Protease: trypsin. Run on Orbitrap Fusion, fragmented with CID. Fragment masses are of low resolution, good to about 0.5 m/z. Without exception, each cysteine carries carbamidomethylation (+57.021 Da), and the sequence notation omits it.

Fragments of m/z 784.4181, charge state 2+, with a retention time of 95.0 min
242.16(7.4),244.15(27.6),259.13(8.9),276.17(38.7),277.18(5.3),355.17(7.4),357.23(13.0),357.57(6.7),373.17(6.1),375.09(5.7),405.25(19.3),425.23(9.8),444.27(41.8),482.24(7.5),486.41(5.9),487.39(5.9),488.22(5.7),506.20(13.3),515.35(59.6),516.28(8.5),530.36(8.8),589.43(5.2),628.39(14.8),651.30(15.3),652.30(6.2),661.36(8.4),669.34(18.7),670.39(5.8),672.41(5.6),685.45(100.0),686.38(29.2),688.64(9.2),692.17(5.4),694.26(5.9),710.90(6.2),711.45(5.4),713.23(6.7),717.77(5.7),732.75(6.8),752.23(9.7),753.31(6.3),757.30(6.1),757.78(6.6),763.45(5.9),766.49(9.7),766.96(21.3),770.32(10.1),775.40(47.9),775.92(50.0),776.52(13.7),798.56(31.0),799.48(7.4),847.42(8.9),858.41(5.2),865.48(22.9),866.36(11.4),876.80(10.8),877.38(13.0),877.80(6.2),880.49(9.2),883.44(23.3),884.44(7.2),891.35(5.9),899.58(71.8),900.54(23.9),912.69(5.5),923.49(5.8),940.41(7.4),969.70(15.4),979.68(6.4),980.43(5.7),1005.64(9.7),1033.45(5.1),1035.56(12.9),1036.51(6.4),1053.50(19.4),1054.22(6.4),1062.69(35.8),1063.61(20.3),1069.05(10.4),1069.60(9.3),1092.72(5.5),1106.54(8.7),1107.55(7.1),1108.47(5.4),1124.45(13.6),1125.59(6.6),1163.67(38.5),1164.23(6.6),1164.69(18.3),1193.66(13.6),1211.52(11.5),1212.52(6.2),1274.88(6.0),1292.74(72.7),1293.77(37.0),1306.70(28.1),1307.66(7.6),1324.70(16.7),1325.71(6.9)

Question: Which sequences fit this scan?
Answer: FQETYTLGIASLPK, probability 0.99

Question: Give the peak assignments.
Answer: 244.15 is y2, 259.13 is b2-NH3, 276.17 is b2, 357.23 is y3, 405.25 is b3, 444.27 is y4, 506.20 is b4, 515.35 is y5, 516.28 is y5 13C, 628.39 is y6, 651.30 is b5-H2O, 669.34 is b5, 670.39 is b5 13C, 685.45 is y7, 686.38 is y7 13C, 710.90 is y13²⁺, 770.32 is b6, 775.92 is precursor-H2O²⁺, 798.56 is y8, 799.48 is y8 13C, 865.48 is b7-H2O, 866.36 is b7-H2O 13C, 883.44 is b7, 884.44 is b7 13C, 899.58 is y9, 900.54 is y9 13C, 923.49 is b8-NH3, 940.41 is b8, 1035.56 is b9-H2O, 1053.50 is b9, 1062.69 is y10, 1063.61 is y10 13C, 1106.54 is b10-H2O, 1124.45 is b10, 1125.59 is b10 13C, 1163.67 is y11, 1193.66 is b11-H2O, 1211.52 is b11, 1212.52 is b11 13C, 1292.74 is y12, 1293.77 is y12 13C, 1306.70 is b12-H2O, 1324.70 is b12, 1325.71 is b12 13C